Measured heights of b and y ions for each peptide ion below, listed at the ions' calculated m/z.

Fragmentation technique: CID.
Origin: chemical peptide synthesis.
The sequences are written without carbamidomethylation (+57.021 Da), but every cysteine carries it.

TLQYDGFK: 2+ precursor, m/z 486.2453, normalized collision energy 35
147.1128 1 y1
215.1390 25 b2
294.1812 1 y2
315.1501 1 y5++
343.1976 5 b3
351.2027 3 y3
379.1794 13 y6++
435.7214 3 y7++
466.2296 2 y4
506.2609 1 b4
621.2878 1 b5
629.2930 24 y5
678.3093 1 b6
757.3515 100 y6
825.3777 1 b7
870.4356 1 y7

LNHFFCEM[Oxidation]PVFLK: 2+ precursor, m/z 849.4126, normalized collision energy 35
260.1969 2 y2
365.1932 14 b3
407.2653 18 y3
410.1840 1 b6++
506.3337 2 y4
512.2616 16 b4
520.2512 2 y8++
548.2230 2 b8++
596.7493 1 b9++
603.3865 20 y5
646.2836 7 b10++
659.3300 12 b5
667.3196 2 y10++
719.8177 16 b11++
735.8491 100 y11++
750.4219 10 y6
776.3598 11 b12++
792.8705 5 y12++
819.3607 9 b6
879.4645 6 y7
948.4033 7 b7
1039.4951 17 y8
1095.4386 12 b8
1186.5635 41 y9
1192.4915 1 b9
1291.5598 12 b10
1333.6320 22 y10
1438.6283 7 b11
1470.6908 1 y11
1551.7123 4 b12

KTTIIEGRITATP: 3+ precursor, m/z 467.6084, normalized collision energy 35
166.1024 1 b3++
217.1183 18 y2
230.1499 3 b2
279.1865 3 b5++
288.1554 6 y3
329.6978 2 y6++
331.1976 1 b3
343.7078 4 b6++
358.2085 2 y7++
372.2185 4 b7++
389.2031 5 y4
444.2816 40 b4
450.2691 39 b8++
479.2718 1 y9++
502.2871 2 y5
506.8111 18 b9++
557.3350 88 b10++
557.3657 88 b5
586.3377 4 y11++
592.8535 100 b11++
636.8615 5 y12++
658.3882 2 y6
686.4083 30 b6
715.4097 3 y7
743.4298 1 b7
844.4523 2 y8
899.5309 1 b8
957.5364 1 y9
1113.6626 1 b10

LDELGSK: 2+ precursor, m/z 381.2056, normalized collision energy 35
147.1128 1 y1
229.1183 41 b2
234.1448 2 y2
267.1501 1 y5++
291.1663 21 y3
358.1609 12 b3
404.2504 18 y4
471.2449 6 b4
528.2664 1 b5
533.2930 100 y5
615.2985 1 b6
648.3199 65 y6

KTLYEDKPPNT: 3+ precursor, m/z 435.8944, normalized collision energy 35
120.0655 1 y1
172.1206 1 b3++
230.1499 3 b2
234.1084 1 y2
253.6523 2 b4++
318.1736 15 b5++
331.1612 1 y3
336.1716 4 y6++
343.2340 14 b3
375.6871 7 b6++
400.6929 9 y7++
439.7346 7 b7++
482.2245 5 y8++
488.2609 8 b8++
506.2973 34 b4
536.7873 11 b9++
556.3090 5 y5
589.2904 5 y10++
593.8088 100 b10++
635.3399 20 b5
671.3359 9 y6
750.3668 7 b6
800.3785 1 y7
878.4618 1 b7
963.4418 1 y8
1076.5259 1 y9